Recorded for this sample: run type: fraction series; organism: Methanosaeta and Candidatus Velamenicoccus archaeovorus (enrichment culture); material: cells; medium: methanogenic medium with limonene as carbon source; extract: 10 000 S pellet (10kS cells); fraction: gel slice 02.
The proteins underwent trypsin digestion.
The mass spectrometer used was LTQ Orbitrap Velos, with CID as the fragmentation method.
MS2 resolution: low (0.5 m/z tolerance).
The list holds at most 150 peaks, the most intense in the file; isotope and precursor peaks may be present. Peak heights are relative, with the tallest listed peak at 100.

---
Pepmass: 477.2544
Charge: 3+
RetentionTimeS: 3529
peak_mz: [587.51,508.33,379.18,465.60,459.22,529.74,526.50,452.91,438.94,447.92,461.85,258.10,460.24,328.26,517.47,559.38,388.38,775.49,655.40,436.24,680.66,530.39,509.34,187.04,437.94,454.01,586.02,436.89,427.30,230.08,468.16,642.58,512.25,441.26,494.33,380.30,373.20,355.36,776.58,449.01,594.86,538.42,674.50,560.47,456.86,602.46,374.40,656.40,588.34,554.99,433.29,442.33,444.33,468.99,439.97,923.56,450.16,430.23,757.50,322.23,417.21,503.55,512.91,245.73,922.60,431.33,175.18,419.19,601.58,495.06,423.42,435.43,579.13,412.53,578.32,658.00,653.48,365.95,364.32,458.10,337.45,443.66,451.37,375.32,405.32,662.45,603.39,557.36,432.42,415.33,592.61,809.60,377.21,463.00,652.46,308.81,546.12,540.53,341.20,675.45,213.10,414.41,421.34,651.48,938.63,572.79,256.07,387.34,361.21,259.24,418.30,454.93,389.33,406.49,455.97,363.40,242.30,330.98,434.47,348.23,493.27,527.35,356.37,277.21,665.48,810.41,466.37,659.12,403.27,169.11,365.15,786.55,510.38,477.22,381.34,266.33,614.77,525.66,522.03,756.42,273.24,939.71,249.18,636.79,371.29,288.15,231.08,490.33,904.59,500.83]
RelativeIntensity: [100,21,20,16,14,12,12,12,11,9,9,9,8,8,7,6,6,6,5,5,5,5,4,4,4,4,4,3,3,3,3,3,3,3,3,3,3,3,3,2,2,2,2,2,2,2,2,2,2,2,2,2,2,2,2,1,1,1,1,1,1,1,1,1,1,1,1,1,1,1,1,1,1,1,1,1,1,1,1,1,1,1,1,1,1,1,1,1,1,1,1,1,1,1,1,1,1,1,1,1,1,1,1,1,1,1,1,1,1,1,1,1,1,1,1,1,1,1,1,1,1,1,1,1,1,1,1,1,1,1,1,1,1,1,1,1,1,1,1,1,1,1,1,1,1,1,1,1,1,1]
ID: KIIGFDTFEGFR
Reliability: secure, 99%
Formula: C68H100N16O18
Calculated monoisotopic mass: 1428.7402 Da
Precursor mass error: +0.9 ppm
Share of listed intensity explained: 26%
Backbone bonds with an ion: 7 of 11
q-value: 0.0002
Order not fixed by the main ion series: K1-I2, G4-F5, G10-R12
Fragment assignments: 355.36 is b3, 356.37 is b3 13C, 379.18 is y3 or y6²⁺, 388.38 is b7²⁺, 436.24 is y7²⁺, 452.91 is b8-H2O²⁺, 461.85 is b8²⁺, 508.33 is y4, 509.34 is y4 13C, 526.50 is b9²⁺, 538.42 is y9²⁺, 559.38 is b5, 560.47 is b5 13C, 594.86 is y10²⁺, 655.40 is y5, 656.40 is y5 13C, 674.50 is b6, 675.45 is b6 13C, 775.49 is b7, 776.58 is b7 13C